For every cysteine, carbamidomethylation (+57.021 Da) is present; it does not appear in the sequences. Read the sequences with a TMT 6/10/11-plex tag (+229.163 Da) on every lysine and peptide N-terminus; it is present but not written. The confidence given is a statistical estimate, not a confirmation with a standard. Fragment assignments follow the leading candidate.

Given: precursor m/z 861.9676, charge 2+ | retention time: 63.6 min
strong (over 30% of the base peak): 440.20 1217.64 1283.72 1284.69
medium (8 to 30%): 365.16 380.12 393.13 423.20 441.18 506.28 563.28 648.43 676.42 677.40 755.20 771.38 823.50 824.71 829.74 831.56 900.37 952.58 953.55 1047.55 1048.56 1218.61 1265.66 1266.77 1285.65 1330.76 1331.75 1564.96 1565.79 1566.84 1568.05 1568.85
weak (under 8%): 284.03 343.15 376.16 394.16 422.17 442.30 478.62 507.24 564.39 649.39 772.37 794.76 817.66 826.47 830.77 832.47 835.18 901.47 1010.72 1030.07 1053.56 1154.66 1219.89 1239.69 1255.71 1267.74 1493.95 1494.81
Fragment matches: 343.15 y3; 365.16 a1; 393.13 b1; 394.16 b1 iso1; 422.17 y4-H2O; 423.20 y4-NH3; 440.20 y4; 441.18 y4 iso1; 506.28 b2; 507.24 b2 iso1; 563.28 b3; 564.39 b3 iso1; 648.43 a4; 676.42 b4; 677.40 b4 iso1; 771.38 y7; 772.37 y7 iso1; 823.50 b5; 900.37 y8; 901.47 y8 iso1; 952.58 b6; 953.55 b6 iso1; 1047.55 y9; 1048.56 y9 iso1; 1053.56 b7; 1154.66 b8; 1217.64 y11; 1218.61 y11 iso1; 1255.71 a9; 1265.66 b9-H2O; 1266.77 b9-H2O iso1; 1283.72 b9; 1284.69 b9 iso1; 1330.76 y12; 1331.75 y12 iso1
Top candidate: YLGLFETTEPPAR - high, 99%
Molecular formula: C77[13C]4H124N17[15N]O23 | Mass error: +0.9 ppm | Precursor neutral mass: 1721.921 Da

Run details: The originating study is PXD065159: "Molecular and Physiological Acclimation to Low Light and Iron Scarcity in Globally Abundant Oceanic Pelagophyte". This sample is of Pelagomonas calceolata origin. The study examines how the marine pelagophyte Pelagomonas calceolata acclimates to combined iron and light limitation. Cultures grown at high or low light and iron replete, deplete, or iron-resupplied were sampled at day and night for TMT-labelled proteomics, pooled into five TMT 10-plex sets with internal reference channels and fractionated by high-pH chromatography. Sample details: strain: CCMP1756; material: cells; medium: Aquil synthetic seawater; mixed conditions: iron replete, deplete and resupply at high and low light, day and night, plus pooled reference; fraction: 4. For digestion, trypsin was used. Measured on LTQ Orbitrap Velos (CID). Fragments were measured at unit resolution, so match them within 0.5 m/z.